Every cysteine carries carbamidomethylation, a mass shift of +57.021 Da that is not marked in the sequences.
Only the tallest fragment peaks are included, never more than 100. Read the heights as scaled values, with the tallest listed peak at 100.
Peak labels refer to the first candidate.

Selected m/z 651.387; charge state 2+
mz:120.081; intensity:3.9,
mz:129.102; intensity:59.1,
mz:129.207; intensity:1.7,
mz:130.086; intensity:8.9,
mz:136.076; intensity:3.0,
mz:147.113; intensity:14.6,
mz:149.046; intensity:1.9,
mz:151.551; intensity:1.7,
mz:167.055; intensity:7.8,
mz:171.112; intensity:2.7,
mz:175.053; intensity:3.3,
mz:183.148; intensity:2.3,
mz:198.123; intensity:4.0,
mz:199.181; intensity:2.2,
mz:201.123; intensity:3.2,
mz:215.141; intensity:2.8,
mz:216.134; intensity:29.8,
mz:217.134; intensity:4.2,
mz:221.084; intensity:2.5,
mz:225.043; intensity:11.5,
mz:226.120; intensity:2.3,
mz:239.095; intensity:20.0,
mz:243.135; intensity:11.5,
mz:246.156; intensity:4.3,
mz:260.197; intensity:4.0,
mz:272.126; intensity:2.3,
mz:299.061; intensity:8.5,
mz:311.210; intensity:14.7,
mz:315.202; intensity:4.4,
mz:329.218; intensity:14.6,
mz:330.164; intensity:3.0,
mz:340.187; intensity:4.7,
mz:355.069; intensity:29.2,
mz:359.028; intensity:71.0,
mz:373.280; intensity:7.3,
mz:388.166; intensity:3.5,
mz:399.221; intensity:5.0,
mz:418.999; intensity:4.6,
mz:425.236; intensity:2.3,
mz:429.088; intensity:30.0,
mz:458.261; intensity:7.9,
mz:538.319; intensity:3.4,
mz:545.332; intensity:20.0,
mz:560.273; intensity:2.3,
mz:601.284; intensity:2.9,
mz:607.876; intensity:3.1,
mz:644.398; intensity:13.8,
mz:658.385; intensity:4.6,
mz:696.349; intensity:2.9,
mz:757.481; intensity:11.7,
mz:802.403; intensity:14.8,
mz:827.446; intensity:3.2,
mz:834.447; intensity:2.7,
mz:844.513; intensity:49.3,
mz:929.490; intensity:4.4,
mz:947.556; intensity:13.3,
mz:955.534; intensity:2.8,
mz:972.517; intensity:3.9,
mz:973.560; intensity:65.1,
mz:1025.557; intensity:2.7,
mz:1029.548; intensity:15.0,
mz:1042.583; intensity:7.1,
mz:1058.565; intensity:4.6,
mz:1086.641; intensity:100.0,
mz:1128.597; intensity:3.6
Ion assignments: [(147.113, "y1"), (260.197, "y2"), (373.280, "y3"), (545.332, "y5"), (644.398, "y6"), (757.481, "y7"), (844.513, "y8"), (973.560, "y9"), (1086.641, "y10"), (607.876, "y11(2+)"), (216.134, "b2"), (329.218, "b3"), (458.261, "b4"), (658.385, "b6"), (929.490, "b9"), (1042.583, "b10"), (129.102, "y1-18"), (130.086, "y1-17"), (955.534, "y9-18"), (198.123, "b2-18"), (311.210, "b3-18"), (399.221, "b8-17(2+)"), (1025.557, "b10-17"), (201.123, "int SL"), (215.141, "int LE-28"), (243.135, "int LE"), (272.126, "int VGD"), (330.164, "int LES")]
ID: SKLESLVGDLIK 99%
PTMs: none
Theoretical neutral mass: 1300.7602 Da
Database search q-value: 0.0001

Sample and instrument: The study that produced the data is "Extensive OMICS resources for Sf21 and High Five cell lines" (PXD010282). The study's record names Spodoptera frugiperda and Trichoplusia ni. Experimental condition: strain: High Five; material: cells; extract: tryptic peptides, high pH reversed-phase prefractionated; method: MaxQuant Andromeda peak list, HCD FTMS. Cleavage enzyme: trypsin. Processing: isotope clusters collapsed and converted to charge 1; other peaks left as measured.